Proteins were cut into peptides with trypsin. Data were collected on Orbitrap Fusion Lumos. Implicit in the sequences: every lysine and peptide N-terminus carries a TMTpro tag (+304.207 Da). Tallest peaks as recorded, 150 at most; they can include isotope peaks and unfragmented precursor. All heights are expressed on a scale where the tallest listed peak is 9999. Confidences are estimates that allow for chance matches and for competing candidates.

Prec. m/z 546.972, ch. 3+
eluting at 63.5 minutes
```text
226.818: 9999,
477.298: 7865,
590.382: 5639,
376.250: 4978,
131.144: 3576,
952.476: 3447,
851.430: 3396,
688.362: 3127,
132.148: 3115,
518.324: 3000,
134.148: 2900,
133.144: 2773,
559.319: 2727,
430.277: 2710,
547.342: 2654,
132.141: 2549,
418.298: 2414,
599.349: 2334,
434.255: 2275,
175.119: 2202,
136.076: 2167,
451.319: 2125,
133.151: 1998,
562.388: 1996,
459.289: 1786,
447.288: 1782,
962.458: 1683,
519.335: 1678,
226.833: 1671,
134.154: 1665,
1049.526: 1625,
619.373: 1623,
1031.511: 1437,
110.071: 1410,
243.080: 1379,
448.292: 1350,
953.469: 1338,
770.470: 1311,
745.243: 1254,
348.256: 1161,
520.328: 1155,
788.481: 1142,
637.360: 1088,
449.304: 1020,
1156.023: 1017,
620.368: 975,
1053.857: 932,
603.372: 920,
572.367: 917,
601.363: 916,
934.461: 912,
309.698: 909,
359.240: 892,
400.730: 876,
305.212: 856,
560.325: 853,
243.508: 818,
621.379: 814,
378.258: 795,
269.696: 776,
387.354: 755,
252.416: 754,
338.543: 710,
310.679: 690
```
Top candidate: ATLPTYEEAIAR
P(correct): 99%
Calculated mass: 1637.8949 Da
Matched intensity: 57%
Bonds covered: 10 of 11
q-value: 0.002
Measured neutral mass: 1637.894 Da
Ions assigned: 175.119: y1, 359.240: y3, 430.277: y4, 559.319: y5, 688.362: y6, 851.430: y7, 952.476: y8, 1049.526: y9, 376.250: b1, 477.298: b2, 590.382: b3, 788.481: b5, 934.461: y8-H2O, 1031.511: y9-H2O, 459.289: b2-H2O, 572.367: b3-H2O, 770.470: b5-H2O, 348.256: a1, 449.304: a2, 562.388: a3, 136.076: immonium Y, 305.212: intact tag, 131.144: reporter ion, 132.141: reporter ion, 132.148: reporter ion, 133.144: reporter ion, 133.151: reporter ion, 134.148: reporter ion, 134.154: reporter ion, 560.325: y5 isotope